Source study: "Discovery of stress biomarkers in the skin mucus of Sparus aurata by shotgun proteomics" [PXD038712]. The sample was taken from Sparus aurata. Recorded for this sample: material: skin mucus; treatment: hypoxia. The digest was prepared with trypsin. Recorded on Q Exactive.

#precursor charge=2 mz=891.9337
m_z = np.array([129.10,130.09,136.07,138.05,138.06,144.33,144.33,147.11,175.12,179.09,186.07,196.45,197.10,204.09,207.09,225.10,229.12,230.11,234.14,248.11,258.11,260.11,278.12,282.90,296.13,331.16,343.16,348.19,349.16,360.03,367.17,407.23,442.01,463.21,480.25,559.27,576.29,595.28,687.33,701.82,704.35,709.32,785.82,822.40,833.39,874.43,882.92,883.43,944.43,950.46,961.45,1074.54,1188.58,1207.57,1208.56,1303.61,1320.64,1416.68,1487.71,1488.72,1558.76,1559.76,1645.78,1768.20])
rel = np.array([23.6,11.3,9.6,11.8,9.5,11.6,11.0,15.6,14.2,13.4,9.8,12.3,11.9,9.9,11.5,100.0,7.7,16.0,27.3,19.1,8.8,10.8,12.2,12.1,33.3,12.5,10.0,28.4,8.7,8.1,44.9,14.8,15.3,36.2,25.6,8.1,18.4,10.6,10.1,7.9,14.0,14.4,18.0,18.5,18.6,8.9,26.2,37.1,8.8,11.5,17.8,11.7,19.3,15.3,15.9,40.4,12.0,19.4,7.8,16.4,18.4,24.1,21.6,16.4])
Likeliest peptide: HSAAIDNLQEQLDNSK
Probability correct: 99%
Also possible: none
PTMs: none
Elemental formula: C73H119N23O29
Error: -0.9 ppm
Explained intensity: 76%
Backbone bonds with an ion: 15 of 15
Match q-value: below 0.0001
Source protein: Myosin-10-like (myh14, A0A671X9Y8)
Fragment matches:
147.11 y1
234.14 y2
348.19 y3
463.21 y4
576.29 y5
704.35 y6
833.39 y7
961.45 y8
1074.54 y9
1188.58 y10
1303.61 y11
1416.68 y12
1558.76 y14
1645.78 y15
225.10 b2
296.13 b3
367.17 b4
480.25 b5
595.28 b6
709.32 b7
822.40 b8
950.46 b9
1207.57 b11
1320.64 b12
129.10 y1-H2O
130.09 y1-NH3
331.16 y3-NH3
559.27 y5-NH3
687.33 y6-NH3
944.43 y8-NH3
207.09 b2-H2O
278.12 b3-H2O
349.16 b4-H2O
197.10 a2
882.92 precursor-H2O++
883.43 precursor-NH3++
229.12 internal-ID
230.11 internal-SAA
258.11 internal-QE
343.16 internal-IDN
1208.56 b11 iso1
1559.76 y14 iso1